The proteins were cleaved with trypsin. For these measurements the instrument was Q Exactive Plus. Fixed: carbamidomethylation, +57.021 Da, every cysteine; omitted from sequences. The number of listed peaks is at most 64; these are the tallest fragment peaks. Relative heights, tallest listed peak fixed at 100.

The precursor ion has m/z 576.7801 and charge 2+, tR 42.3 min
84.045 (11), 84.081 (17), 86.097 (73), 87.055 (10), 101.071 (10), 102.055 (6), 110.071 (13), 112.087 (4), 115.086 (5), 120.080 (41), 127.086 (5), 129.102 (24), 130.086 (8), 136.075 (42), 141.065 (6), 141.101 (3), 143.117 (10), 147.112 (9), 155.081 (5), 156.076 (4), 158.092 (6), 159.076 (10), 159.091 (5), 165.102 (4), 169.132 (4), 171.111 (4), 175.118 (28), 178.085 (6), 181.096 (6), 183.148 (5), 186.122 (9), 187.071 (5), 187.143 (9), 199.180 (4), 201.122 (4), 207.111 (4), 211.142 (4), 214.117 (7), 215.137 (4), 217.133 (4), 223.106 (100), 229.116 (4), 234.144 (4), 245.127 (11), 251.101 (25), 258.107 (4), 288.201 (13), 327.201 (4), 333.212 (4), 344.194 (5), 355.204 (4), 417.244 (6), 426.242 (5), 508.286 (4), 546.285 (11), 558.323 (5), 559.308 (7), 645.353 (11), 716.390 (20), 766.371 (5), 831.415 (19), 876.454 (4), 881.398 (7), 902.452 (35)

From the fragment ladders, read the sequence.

At charge 2+, a precursor m/z of 576.7801 gives a neutral mass of 1151.546 Da.

The y series goes from the C-terminus, and its starting value is water plus a proton (19.018):
y1 175.118: +156.100 = R
y2 288.201: +113.083 = L/I
y3 417.244: +129.043 = E
y4 546.285: +129.041 = E
y5 645.353: +99.068 = V
y6 716.390: +71.037 = A
y7 831.415: +115.025 = D
y8 902.452: +71.037 = A
How far from the last y ion to MH+? 250.10 = a gap that fits S + Y (order open)

Combined: {250.10}ADAVEELR. These steps give only the mass of each gap. Leu and Ile weigh the same, so both are written L.

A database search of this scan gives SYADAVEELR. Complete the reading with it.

250.10 Da is SY, whose residues add up to 250.095.
The whole peptide comes to 1151.546 Da, against 1151.546 measured.

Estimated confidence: 99%
Annotated peaks: {"Imm-E-H2O": 84.05, "Imm-L/I": 86.10, "Imm-E": 102.06, "Imm-R-NH3": 112.09, "Imm-Y": 136.08, "internal-AV-CO": 143.12, "y1-NH3": 158.09, "internal-AD-CO": 159.08, "internal-AV": 171.11, "y1": 175.12, "internal-AD": 187.07, "internal-VE-CO": 201.12, "a2": 223.11, "internal-VE": 229.12, "b2": 251.10, "internal-ADA": 258.11, "y2": 288.20, "y3": 417.24, "y4": 546.29, "y5": 645.35, "y6": 716.39, "y7": 831.42, "y8": 902.45}